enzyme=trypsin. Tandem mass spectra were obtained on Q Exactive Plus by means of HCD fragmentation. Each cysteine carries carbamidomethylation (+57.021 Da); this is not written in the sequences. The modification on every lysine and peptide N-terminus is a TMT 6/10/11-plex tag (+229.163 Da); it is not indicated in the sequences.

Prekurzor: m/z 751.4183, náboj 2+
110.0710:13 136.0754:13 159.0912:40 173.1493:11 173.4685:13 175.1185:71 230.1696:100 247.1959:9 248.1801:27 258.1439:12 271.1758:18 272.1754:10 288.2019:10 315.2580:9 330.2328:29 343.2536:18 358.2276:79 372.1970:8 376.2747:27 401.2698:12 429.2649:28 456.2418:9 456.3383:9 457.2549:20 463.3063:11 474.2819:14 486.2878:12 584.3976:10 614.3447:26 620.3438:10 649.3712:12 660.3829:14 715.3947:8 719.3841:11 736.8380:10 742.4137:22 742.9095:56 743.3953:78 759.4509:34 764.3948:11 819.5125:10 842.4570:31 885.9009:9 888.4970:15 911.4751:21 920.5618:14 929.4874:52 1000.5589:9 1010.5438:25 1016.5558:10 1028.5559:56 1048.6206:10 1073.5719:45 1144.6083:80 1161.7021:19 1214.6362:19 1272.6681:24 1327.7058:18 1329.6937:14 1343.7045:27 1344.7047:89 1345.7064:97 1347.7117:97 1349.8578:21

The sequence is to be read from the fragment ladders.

Taking the precursor at m/z 751.4183 with its charge of 2+, we get a neutral mass of 1500.822 Da.

y series | from C-terminus | start H2O + H+ (19.018):
y1 175.1185: +156.1007 = R
y2 288.2019: +113.0834 = L/I
y3 474.2819: +186.0800 = W
y5 660.3829: +186.1010 = a gap, perhaps S + V
y6 759.4509: +99.0680 = V
y7 888.4970: +129.0461 = E
y8 1016.5558: +128.0588 = Q
y9 1073.5719: +57.0161 = G
y10 1144.6083: +71.0364 = A
Difference between MH+ and the last y ion: 357.22 = Q with the terminal +229.16

Starting from a proton (1.007), the b series reads from the N-terminus:
b1 358.2276: +357.2203 = Q with the terminal +229.16
b2 429.2649: +71.0373 = A
b3 486.2878: +57.0229 = G
b4 614.3447: +128.0569 = Q
b6 842.4570: +228.1123 = a gap, perhaps D + L/I, or E + V, or M + P
b7 929.4874: +87.0304 = S
b8 1028.5559: +99.0685 = V
b9 1214.6362: +186.0803 = W
(MH+ - H2O) less the final b ion: 269.18 = a gap, perhaps L/I + R

QAGQEVSVWLR, calculated mass 1500.825 Da, is the peptide that was matched. Caveat: nothing in these steps tells L from I.

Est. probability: 99%
What each peak is:
159.0912 immonium W
175.1185 y1
230.1696 intact tag
271.1758 y2-NH3
288.2019 y2
330.2328 a1
358.2276 b1
401.2698 a2
429.2649 b2
457.2549 y3-NH3
474.2819 y3
486.2878 b3
614.3447 b4
660.3829 y5
742.4137 precursor-H2O++
742.9095 precursor-NH3++
759.4509 y6
842.4570 b6
888.4970 y7
911.4751 b7-H2O
929.4874 b7
1000.5589 a8
1010.5438 b8-H2O
1016.5558 y8
1028.5559 b8
1073.5719 y9
1144.6083 y10
1214.6362 b9